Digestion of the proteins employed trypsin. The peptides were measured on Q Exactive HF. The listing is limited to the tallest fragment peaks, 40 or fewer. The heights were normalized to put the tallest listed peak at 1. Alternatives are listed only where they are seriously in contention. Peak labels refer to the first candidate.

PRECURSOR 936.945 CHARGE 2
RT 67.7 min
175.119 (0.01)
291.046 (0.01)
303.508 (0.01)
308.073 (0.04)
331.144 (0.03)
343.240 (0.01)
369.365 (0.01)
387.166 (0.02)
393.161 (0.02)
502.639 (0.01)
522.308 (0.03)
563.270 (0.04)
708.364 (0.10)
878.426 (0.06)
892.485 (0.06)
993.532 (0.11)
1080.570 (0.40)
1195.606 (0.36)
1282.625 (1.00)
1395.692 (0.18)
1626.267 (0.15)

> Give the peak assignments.
y1 (175.119); y4 (522.308); y6 (708.364); y8 (892.485); y9 (993.532); y10 (1080.570); y11 (1195.606); y12 (1282.625); y13 (1395.692); b3 (331.144); C[+57.0215]M[+15.9949] internal (308.073)

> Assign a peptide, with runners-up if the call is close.
AVC[+57.0215]M[+15.9949]ISN[+0.9840]STAIGEIFSR
Assignment confidence: confident

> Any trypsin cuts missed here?
There are none.

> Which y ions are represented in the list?
y1, y4, y6, y8, y9, y10, y11, y12 and y13.